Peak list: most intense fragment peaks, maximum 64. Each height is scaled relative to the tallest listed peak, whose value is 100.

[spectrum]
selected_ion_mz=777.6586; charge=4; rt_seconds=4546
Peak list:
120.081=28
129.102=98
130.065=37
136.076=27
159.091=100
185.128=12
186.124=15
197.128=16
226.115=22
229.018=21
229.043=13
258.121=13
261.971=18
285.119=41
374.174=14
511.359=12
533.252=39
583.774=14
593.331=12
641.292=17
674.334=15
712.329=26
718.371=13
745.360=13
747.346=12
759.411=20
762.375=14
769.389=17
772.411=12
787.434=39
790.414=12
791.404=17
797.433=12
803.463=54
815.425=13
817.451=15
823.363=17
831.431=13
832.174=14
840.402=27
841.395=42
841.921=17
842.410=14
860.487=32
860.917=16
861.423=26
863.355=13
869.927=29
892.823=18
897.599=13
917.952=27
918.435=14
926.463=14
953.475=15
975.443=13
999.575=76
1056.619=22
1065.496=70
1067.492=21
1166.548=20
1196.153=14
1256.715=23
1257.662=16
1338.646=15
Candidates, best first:
1) KVVLAYEPVWAIGTGK[+57.0215]TATPQQAQEVHE	moderate, 65%
Peak assignments:
ion	m/z
imm. Y	136.076
imm. W	159.091
internal-LA	185.128
internal-PV	197.128
internal-WA	258.121
y2	285.119
b5	511.359
y9^2	533.252
y10^2	583.774
b10^2	593.331
y5	641.292
y6	712.329
y13^2	762.375
b7	803.463
y7-NH3	823.363
y15^2	841.395
y16-H2O^2	860.917
y16-NH3^2	861.423
y16^2	869.927
y17-NH3^2	917.952
y17^2	926.463
y18-NH3^2	953.475
b9	999.575
y9	1065.496
y10	1166.548
b11	1256.715
y12	1338.646

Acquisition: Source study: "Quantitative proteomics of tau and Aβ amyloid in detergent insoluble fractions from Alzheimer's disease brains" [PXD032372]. The sample was sourced from Homo sapiens. Conditions of this sample: material: frontal cortex; clinical group: Alzheimer's disease. enzyme=Lys-N. Measured on Orbitrap Eclipse (HCD).